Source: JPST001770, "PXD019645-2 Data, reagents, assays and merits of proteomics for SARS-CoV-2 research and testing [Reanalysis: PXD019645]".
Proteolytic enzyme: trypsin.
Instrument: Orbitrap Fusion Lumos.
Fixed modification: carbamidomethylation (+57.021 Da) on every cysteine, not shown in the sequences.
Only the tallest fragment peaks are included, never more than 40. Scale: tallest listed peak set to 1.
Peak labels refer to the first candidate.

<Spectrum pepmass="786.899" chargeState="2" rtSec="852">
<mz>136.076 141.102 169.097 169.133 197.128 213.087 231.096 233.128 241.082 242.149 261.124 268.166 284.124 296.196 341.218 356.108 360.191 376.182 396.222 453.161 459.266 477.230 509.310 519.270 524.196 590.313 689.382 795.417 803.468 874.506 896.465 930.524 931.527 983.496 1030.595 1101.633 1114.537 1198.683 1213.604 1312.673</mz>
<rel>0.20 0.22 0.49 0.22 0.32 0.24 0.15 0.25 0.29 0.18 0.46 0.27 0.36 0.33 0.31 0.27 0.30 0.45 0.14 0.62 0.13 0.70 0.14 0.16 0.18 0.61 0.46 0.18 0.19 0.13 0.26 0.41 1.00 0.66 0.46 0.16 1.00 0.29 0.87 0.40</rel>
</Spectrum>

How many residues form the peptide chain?
14 amino acid residues.

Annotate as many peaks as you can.
136.076 → immonium Y
233.128 → a2
261.124 → b2
296.196 → internal PVV
360.191 → b3
519.270 → y5
795.417 → y7
896.465 → y8
983.496 → y9
1114.537 → y10
1213.604 → y11
1312.673 → y12

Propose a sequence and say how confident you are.
YPVVMSTYLGVMGR (almost certain, 99%)